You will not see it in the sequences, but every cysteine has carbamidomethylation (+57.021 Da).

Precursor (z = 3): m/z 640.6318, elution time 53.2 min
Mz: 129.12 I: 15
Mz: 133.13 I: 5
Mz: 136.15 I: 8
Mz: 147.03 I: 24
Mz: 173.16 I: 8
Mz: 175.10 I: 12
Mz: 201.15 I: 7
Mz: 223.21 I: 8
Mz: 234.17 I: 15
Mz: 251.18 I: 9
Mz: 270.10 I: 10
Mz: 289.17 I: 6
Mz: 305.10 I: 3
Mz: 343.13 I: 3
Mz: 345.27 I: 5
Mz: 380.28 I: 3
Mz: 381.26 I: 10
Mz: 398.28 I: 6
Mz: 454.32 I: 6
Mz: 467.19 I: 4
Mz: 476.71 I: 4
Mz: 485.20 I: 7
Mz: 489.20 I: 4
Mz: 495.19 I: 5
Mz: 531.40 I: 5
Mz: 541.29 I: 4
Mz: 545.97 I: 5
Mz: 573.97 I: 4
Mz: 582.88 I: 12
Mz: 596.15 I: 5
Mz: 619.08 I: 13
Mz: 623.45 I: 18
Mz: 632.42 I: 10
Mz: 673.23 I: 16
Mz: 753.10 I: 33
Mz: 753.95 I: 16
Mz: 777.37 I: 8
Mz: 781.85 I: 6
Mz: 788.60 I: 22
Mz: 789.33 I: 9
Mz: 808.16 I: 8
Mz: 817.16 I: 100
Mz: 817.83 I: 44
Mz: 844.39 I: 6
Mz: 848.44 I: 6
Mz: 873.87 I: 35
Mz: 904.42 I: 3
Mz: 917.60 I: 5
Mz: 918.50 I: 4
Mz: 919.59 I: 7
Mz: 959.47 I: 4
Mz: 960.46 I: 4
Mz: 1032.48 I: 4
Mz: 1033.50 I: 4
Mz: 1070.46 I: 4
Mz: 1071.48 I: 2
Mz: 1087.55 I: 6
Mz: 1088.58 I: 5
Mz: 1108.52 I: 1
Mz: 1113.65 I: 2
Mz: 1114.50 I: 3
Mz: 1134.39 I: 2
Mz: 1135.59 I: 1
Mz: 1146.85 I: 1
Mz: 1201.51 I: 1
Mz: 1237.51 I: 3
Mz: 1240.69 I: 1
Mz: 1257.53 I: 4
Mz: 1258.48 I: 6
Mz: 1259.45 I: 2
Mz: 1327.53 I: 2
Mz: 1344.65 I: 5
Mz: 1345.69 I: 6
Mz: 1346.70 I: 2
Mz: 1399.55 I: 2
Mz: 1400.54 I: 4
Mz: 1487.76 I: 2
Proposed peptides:
1) SSLGACSGLQDKDFGYSK: very strong
Formula: C81H126N22O30S | Calculated mass: 1918.8731 Da | Intensity explained: 55% | Protein's organism: Danio rerio | Neutral mass: 1918.874 Da
Fragment annotation: y2 234.17, y4 454.32, y7 844.39, y8 959.47, y9 1087.55, y11 1257.53, y12 1344.65, y12²⁺ 673.23, y13²⁺ 753.10, y14²⁺ 788.60, y15²⁺ 817.16, y16²⁺ 873.87, y16³⁺ 582.88, b2 175.10, b4 345.27, b4²⁺ 173.16, y1-H2O 129.12, y3-NH3 380.28, y9-NH3 1070.46, b3-H2O 270.10, b5-H2O 398.28, y1 or a2 147.03, immonium Y 136.15, y9-NH3 13C 1071.48, y9 13C 1088.58

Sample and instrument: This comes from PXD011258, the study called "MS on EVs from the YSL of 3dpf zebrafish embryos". Source species: Danio rerio. The study characterises extracellular vesicles (exosomes) in zebrafish using CD63-pHluorin as a marker. EVs from cultured zebrafish fibroblasts were profiled first. Then EVs from dissociated 3 dpf embryos expressing CD63-pHluorin in the yolk syncytial layer were enriched by GFP-trap and compared with a background pull-down from non-expressing control embryos. Digestion protease: trypsin. Spectra from LTQ Orbitrap, fragmentation method HCD. Low-resolution MS/MS; allow 0.5 m/z on fragment masses.